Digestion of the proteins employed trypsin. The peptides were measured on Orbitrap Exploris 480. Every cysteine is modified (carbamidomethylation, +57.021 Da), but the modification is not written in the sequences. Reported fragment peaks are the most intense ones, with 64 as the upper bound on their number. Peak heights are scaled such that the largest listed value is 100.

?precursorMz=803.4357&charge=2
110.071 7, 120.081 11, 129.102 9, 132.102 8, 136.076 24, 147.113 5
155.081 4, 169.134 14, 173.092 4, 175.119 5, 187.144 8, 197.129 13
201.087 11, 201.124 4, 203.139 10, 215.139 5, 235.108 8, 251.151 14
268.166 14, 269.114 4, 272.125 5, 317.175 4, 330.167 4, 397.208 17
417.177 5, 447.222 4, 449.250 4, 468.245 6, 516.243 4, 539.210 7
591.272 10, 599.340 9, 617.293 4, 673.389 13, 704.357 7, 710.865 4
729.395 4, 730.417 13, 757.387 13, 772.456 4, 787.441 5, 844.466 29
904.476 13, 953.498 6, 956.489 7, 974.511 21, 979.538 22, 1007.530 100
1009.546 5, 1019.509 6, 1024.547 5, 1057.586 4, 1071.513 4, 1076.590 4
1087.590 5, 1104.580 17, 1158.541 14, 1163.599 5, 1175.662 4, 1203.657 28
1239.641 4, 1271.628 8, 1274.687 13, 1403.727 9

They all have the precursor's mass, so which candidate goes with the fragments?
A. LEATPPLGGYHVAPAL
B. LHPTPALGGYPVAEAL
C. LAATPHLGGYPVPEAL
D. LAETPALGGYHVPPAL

B; LHPTPALGGYPVAEAL. b and y ion matches: 3 for A, 13 for B, 4 for C and 3 for D.

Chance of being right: 99%
Annotation: 110.071 imm. H, 132.102 y1, 136.076 imm. Y, 169.134 int(PV-CO), 173.092 int(AE-CO), 197.129 int(PV), 201.087 int(AE), 203.139 y2, 251.151 b2, 268.166 int(PVA), 272.125 int(AEA), 397.208 int(PVAE), 449.250 b4, 468.245 int(PVAEA), 599.340 y6, 730.417 b7, 787.441 b8, 844.466 b9, 979.538 a10, 1007.530 b10, 1076.590 a11, 1104.580 b11, 1175.662 a12, 1203.657 b12, 1274.687 b13, 1403.727 b14